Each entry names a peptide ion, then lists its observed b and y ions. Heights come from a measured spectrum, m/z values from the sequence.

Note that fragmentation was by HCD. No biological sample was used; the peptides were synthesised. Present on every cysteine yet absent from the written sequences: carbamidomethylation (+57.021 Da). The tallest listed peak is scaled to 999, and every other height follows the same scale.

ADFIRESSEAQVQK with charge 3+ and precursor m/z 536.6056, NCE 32
147.113  999 [y1]
187.071  691 [b2]
275.171  443 [y2]
302.166  70 [b5 2+]
374.240  201 [y3]
395.209  134 [y7 2+]
410.203  39 [b7 2+]
502.298  190 [y4]
573.336  535 [y5]
581.297  389 [y10 2+]
637.839  150 [y11 2+]
667.323  32 [b12 2+]
702.378  316 [y6]
731.352  78 [b13 2+]
732.367  39 [b6]
768.886  561 [y13 2+]
789.410  36 [y7]
876.442  94 [y8]
906.432  179 [b8]
1005.485  89 [y9]
1035.474  43 [b9]

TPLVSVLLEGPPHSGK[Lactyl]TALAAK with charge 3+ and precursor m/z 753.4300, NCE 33
147.113  423 [y1]
199.108  488 [b2]
218.150  376 [y2]
289.187  345 [y3]
312.192  999 [b3]
402.271  134 [y4]
411.260  396 [b4]
473.308  106 [y5]
498.292  193 [b5]
528.296  95 [y10 2+]
574.356  133 [y6]
576.822  79 [y11 2+]
597.361  83 [b6]
625.349  561 [y12 2+]
653.859  614 [y13 2+]
710.445  136 [b7]
718.381  220 [y14 2+]
774.923  387 [y15 2+]
831.465  585 [y16 2+]
880.999  145 [y17 2+]
918.525  349 [y9]
924.515  735 [y18 2+]
974.049  328 [y19 2+]
1030.591  169 [y20 2+]
1055.584  199 [y10]
1056.589  101 [b21 2+]
1152.637  355 [y11]
1249.690  475 [y12]
1306.711  654 [y13]
1435.754  283 [y14]
1548.838  103 [y15]

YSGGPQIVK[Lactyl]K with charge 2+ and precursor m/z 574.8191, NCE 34
147.113  412 [y1]
251.103  339 [b2]
308.124  49 [b3]
347.229  844 [y2]
365.146  70 [b4]
392.750  558 [y6 2+]
421.261  93 [y7 2+]
446.297  654 [y3]
559.381  386 [y4]
590.257  42 [b6]
687.440  135 [y5]
703.341  39 [b7]
784.493  494 [y6]
841.514  232 [y7]
898.536  999 [y8]
985.568  850 [y9]

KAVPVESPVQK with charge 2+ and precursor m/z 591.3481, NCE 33
147.113  414 [y1]
200.139  37 [b2]
275.171  136 [y2]
299.208  293 [b3]
396.261  44 [b4]
442.248  103 [y8 2+]
471.293  130 [y4]
558.325  116 [y5]
687.367  67 [y6]
883.488  999 [y8]
907.525  110 [b9]
1053.594  123 [y10]

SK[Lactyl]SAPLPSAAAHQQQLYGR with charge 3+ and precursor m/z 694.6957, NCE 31
175.119  308 [y1]
232.140  42 [y2]
288.155  384 [b2]
375.187  299 [b3]
395.204  107 [y3]
446.225  52 [b4]
508.288  51 [y4]
515.265  30 [y8 2+]
550.783  42 [y9 2+]
621.821  15 [y11 2+]
656.361  8 [b6]
665.337  14 [y12 2+]
713.863  999 [y13 2+]
764.405  66 [y6]
770.405  158 [y14 2+]
818.931  376 [y15 2+]
854.450  219 [y16 2+]
892.464  23 [y7]
897.966  112 [y17 2+]
1029.522  87 [y8]
1100.560  131 [y9]
1171.597  43 [y10]
1242.634  32 [y11]
1426.719  266 [y13]
1539.803  9 [y14]

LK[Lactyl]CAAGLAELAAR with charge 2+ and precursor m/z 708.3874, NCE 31
175.119  202 [y1]
314.207  999 [b2]
317.193  60 [y3]
430.277  108 [y4]
436.253  15 [y9 2+]
545.275  21 [b4]
559.320  79 [y5]
630.357  152 [y6]
673.334  12 [b6]
743.441  83 [y7]
800.462  434 [y8]
871.500  589 [y9]
942.537  433 [y10]
1170.619  3 [b11]

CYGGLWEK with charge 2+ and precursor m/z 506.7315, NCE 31
147.113  419 [y1]
276.155  371 [y2]
324.101  57 [b2]
381.123  22 [b3]
426.716  20 [y7 2+]
438.144  43 [b4]
462.235  156 [y3]
551.228  13 [b5]
575.319  23 [y4]
632.340  99 [y5]
689.362  999 [y6]
852.425  282 [y7]

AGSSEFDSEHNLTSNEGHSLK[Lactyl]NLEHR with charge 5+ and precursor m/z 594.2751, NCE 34
129.066  729 [b2]
156.593  79 [y2 2+]
175.119  999 [y1]
216.098  231 [b3]
277.656  55 [y4 2+]
312.178  872 [y2]
402.551  45 [y9 3+]
421.558  66 [y10 3+]
432.173  38 [b5]
434.735  95 [y6 2+]
441.220  446 [y3]
491.277  43 [y7 2+]
531.597  61 [y13 3+]
534.793  190 [y8 2+]
554.305  173 [y4]
565.280  116 [y14 3+]
603.323  266 [y9 2+]
631.834  361 [y10 2+]
668.347  448 [y5]
686.675  335 [y17 3+]
696.355  129 [y11 2+]
753.376  299 [y12 2+]
758.700  294 [y19 3+]
796.892  770 [y13 2+]
797.042  514 [y20 3+]
846.065  911 [y21 3+]
847.416  874 [y14 2+]
868.464  405 [y6]
889.079  226 [y22 3+]
903.958  250 [y15 2+]
918.090  71 [y23 3+]
960.980  344 [y16 2+]
981.548  243 [y7]
1029.509  110 [y17 2+]
1068.580  625 [y8]
1205.639  72 [y9]
1262.660  121 [y10]
1274.528  60 [b12]

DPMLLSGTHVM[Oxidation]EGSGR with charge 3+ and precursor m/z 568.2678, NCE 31
175.119  758 [y1]
213.087  477 [b2]
232.140  24 [y2]
319.172  77 [y3]
344.127  619 [b3]
376.194  173 [y4]
444.703  275 [y8 2+]
457.212  249 [b4]
495.227  86 [y9 2+]
505.237  109 [y5]
523.738  299 [y10 2+]
567.254  660 [y11 2+]
570.296  42 [b5]
623.796  696 [y12 2+]
652.272  174 [y6]
657.328  64 [b6]
680.338  999 [y13 2+]
714.349  164 [b7]
745.858  299 [y14 2+]
751.340  376 [y7]
794.385  36 [y15 2+]
815.397  19 [b8]
888.399  73 [y8]
989.447  24 [y9]
1046.468  64 [y10]
1133.500  167 [y11]
1359.669  11 [y13]

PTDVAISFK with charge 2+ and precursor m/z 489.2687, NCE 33
147.113  579 [y1]
199.108  220 [b2]
294.181  312 [y2]
314.135  428 [b3]
381.213  688 [y3]
413.203  105 [b4]
484.240  148 [b5]
494.297  273 [y4]
565.334  346 [y5]
597.324  67 [b6]
664.403  338 [y6]
684.356  23 [b7]
779.430  640 [y7]
880.477  999 [y8]

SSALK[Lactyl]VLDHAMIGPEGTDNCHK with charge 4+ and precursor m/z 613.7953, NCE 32
147.113  358 [y1]
175.071  733 [b2]
246.108  539 [b3]
284.172  192 [y2]
329.692  14 [b6 2+]
359.193  105 [b4]
372.158  25 [y10 3+]
409.213  44 [b11 3+]
416.174  65 [y7 2+]
480.696  11 [y8 2+]
512.277  366 [b9 2+]
547.796  39 [b10 2+]
557.733  999 [y10 2+]
559.309  83 [b5]
658.377  35 [b6]
670.326  58 [b19 3+]
736.358  24 [y19 3+]
771.461  11 [b7]
831.341  264 [y7]
841.357  14 [y15 2+]
886.488  20 [b8]
890.451  10 [b17 2+]
1023.547  69 [b9]
1094.584  77 [b10]
1114.458  300 [y10]
1183.067  3 [y21 2+]
1225.625  34 [b11]
1338.709  10 [b12]

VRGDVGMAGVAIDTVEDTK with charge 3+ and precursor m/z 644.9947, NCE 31
147.113  309 [y1]
182.097  72 [y3 2+]
248.160  104 [y2]
296.153  30 [y5 2+]
358.181  62 [b7 2+]
363.187  31 [y3]
393.700  87 [b8 2+]
422.211  259 [b9 2+]
460.732  21 [y8 2+]
471.745  9 [b10 2+]
492.230  101 [y4]
507.263  44 [b11 2+]
527.294  18 [b5]
563.805  17 [b12 2+]
584.315  168 [b6]
591.298  87 [y5]
692.346  122 [y6]
715.356  216 [b7]
721.377  23 [b15 2+]
786.393  40 [b8]
807.373  404 [y7]
843.412  999 [b17 2+]
843.414  999 [b9]
893.936  36 [b18 2+]
920.457  248 [y8]
942.483  166 [b10]
991.494  366 [y9]
1013.520  166 [b11]
1090.563  98 [y10]
1218.621  6 [y12]
1241.631  8 [b13]
1342.678  28 [b14]